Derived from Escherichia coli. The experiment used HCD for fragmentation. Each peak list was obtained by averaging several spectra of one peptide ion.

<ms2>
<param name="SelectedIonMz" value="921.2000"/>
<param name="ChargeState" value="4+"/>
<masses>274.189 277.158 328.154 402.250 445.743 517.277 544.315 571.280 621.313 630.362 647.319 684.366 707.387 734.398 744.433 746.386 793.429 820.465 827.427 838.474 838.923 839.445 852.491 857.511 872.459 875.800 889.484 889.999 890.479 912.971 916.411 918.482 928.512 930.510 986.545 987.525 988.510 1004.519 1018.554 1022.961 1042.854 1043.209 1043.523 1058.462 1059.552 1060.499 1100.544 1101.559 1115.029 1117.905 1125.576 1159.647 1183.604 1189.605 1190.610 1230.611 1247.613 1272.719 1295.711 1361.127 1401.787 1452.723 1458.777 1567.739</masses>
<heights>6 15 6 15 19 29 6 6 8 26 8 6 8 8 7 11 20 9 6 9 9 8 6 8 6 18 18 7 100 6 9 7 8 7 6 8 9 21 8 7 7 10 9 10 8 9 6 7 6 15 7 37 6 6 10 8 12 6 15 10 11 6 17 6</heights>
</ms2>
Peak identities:
890.479: y_7+
517.277: y_4+
630.362: y_5+
1004.519: y_8+
793.429: y_6+
445.743: y_7++
402.250: y_3+
277.158: b_2+
1247.613: y_10+
838.474: b_7+
820.465: b_7-H2O+
707.387: b_6-H2O+
1101.559: y_9-H2O+ iso1
274.189: y_2+
1100.544: y_9-H2O+
872.459: y_7-H2O+
ID: YLSFLTLKPTM(+15.99)YIAN(+0.98)VNEDGFENNPYLDQVR [tentative, 45%]; YLSFLTLKPTM(+15.99)YIANVN(+0.98)EDGFENNPYLDQVR [tentative, 40%]
The peaks do not settle the modification site.
Protein: Ribosome-binding ATPase YchF (ychF, P0ABU2)
Location: 193-223
Species: Escherichia coli